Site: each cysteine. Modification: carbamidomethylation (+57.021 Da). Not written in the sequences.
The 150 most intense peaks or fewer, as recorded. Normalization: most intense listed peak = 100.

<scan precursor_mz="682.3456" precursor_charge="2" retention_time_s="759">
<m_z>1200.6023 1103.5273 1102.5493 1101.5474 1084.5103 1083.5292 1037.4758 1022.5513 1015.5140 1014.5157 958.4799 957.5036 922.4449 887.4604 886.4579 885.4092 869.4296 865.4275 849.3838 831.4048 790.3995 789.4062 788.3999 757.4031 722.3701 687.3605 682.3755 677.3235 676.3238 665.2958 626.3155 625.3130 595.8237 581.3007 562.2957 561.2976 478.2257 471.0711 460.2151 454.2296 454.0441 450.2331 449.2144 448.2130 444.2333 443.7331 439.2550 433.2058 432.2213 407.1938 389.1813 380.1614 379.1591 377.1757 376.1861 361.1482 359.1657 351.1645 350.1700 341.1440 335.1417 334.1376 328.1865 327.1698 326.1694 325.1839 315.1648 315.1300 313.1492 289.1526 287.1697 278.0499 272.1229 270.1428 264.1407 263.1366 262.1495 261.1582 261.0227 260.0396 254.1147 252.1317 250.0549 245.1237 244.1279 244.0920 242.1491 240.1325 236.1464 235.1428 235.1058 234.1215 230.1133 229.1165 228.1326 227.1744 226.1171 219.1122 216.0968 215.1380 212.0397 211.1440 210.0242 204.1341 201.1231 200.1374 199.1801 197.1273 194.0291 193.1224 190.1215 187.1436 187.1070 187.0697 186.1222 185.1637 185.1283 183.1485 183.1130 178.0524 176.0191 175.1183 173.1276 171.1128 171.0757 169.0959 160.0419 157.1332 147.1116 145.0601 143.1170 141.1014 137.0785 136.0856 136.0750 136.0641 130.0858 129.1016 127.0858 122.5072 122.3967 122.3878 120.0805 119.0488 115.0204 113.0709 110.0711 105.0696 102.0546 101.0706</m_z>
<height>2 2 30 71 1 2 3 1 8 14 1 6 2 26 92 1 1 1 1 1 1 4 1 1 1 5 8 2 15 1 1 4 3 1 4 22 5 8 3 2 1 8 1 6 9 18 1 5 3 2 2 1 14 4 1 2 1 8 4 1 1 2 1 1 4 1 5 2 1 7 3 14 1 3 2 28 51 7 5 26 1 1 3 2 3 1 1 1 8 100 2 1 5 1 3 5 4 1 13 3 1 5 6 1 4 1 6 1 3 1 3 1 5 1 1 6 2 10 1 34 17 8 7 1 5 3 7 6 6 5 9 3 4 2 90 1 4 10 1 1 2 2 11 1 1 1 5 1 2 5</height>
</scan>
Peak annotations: [(175.1183, "y1 +R"), (262.1495, "y2 +S"), (377.1757, "y3 +D"), (448.2130, "y4 +A"), (561.2976, "y5 +L"), (676.3238, "y6 +D"), (789.4062, "y7 +I"), (886.4579, "y8 +P"), (443.7331, "y8 2+"), (957.5036, "y9 +A"), (1014.5157, "y10 +G"), (1101.5474, "y11 +S"), (263.1366, "b2 +YV"), (350.1700, "b3 +S"), (407.1938, "b4 +G"), (478.2257, "b5 +A"), (359.1657, "y3-H2O"), (869.4296, "y8-NH3"), (1083.5292, "y11-H2O"), (389.1813, "b4-H2O"), (460.2151, "b5-H2O"), (235.1428, "a2"), (450.2331, "a5"), (141.1014, "int AP-CO"), (145.0601, "int SG"), (157.1332, "int LA-CO"), (169.0959, "int AP"), (183.1485, "int PI-CO"), (185.1283, "int LA"), (187.0697, "int AD"), (187.1070, "int VS"), (201.1231, "int ID-CO"), (211.1440, "int PI"), (216.0968, "int SGA"), (226.1171, "int GAP"), (229.1165, "int ID"), (244.1279, "int VSG"), (313.1492, "int SGAP"), (315.1648, "int VSGA"), (326.1694, "int PID"), (439.2550, "int PIDL"), (625.3130, "int PIDLAD"), (136.0750, "imm Y"), (137.0785, "imm Y 13C"), (236.1464, "a2 13C"), (264.1407, "b2 13C"), (327.1698, "int PID 13C"), (444.2333, "y8 2+ 13C"), (449.2144, "y4 13C"), (562.2957, "y5 13C"), (626.3155, "int PIDLAD 13C"), (677.3235, "y6 13C"), (887.4604, "y8 13C"), (1015.5140, "y10 13C"), (1102.5493, "y11 13C")]
Rank 1: YVSGAPIDLADSR - secure
Monoisotopic mass: 1362.6779 Da | Precursor error: -1.0 ppm | Intensity explained: 67% | Bond coverage: 11 of 12 | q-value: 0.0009 | Precursor neutral mass: 1362.677 Da | Peptide ends: one end was not made by the enzyme

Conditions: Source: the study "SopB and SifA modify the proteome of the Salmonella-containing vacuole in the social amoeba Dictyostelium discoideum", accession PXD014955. The study's record names Dictyostelium discoideum and Salmonella enterica subsp. enterica serovar Typhimurium str. 14028S. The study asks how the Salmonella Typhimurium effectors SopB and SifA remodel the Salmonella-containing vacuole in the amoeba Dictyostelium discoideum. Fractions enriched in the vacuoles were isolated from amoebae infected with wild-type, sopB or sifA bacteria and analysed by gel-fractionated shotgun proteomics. Conditions of this sample: fraction: gel slice 6. Digestion of the proteins employed trypsin. Acquisition details: instrument Q Exactive, fragmentation HCD.